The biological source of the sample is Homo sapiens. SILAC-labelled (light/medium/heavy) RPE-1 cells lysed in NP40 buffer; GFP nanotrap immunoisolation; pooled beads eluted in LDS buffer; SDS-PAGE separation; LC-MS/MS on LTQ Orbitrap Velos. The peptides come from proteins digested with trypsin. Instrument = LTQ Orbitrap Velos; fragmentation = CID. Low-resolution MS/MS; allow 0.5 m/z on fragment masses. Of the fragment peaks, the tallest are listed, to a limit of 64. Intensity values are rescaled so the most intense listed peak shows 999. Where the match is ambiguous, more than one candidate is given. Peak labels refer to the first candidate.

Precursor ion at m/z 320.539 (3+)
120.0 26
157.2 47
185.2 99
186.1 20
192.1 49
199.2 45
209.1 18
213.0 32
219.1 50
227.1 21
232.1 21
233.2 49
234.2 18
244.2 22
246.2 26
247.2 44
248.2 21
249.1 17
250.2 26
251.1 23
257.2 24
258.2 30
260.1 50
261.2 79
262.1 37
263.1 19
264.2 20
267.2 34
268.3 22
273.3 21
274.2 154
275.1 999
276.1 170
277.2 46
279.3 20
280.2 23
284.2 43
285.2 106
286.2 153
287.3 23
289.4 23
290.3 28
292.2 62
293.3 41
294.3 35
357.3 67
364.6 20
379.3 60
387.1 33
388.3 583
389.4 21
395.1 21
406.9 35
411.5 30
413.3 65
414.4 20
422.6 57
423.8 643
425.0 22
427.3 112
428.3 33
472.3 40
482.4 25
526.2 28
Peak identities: 482.4 -> y(4), 423.8 -> y(8) 2+, 275.1 -> b(6) 2+, 185.2 -> y(1) or b(2), 388.3 -> y(7) 2+ or b(8) 2+
Ranked matches:
  LAGVHALLR(+10) (confidence 40%)
  LAVSTRGKK (confidence 10%)
The evidence is split between these peptides.
Neutral mass: 958.595 Da